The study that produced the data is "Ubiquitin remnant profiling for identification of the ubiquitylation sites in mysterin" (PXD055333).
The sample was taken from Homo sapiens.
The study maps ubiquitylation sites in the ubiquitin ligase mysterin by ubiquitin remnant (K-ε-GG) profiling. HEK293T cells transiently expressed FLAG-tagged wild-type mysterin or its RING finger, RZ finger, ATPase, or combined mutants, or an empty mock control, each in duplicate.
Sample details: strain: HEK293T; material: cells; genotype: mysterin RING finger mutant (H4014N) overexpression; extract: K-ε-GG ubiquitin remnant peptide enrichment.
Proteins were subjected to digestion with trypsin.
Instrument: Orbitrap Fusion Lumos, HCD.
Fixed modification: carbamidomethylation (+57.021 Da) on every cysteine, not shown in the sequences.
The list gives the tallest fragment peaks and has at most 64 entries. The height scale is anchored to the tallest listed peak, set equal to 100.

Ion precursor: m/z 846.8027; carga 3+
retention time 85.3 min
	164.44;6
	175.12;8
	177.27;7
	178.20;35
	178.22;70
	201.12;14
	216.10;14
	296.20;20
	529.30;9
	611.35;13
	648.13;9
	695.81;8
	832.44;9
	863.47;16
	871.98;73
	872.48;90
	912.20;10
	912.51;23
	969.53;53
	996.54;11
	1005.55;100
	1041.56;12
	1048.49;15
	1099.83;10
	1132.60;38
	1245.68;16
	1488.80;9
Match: LSLSQPGLPGTK[GG]LYGPEGLELVR 0.90
Mods: a diglycine remnant of ubiquitin on K12
Chemical formula: C114H188N30O35
Theoretical neutral mass: 2537.3853 Da
Cleavages seen: 8 of 22
Protein match: Interferon regulatory factor 8 (IRF8, Q02556)
Species: Homo sapiens
Peak assignments:
- y1, 175.12
- y8, 912.51
- y9, 969.53
- y10, 1132.60
- y11, 1245.68
- y15++, 871.98
- y18++, 1005.55
- b2, 201.12
- b5, 529.30
- y18-H2O++, 996.54
- b3-H2O, 296.20
- SQ internal, 216.10
- PGTK[GG]L internal, 611.35
- y15++ isotope, 872.48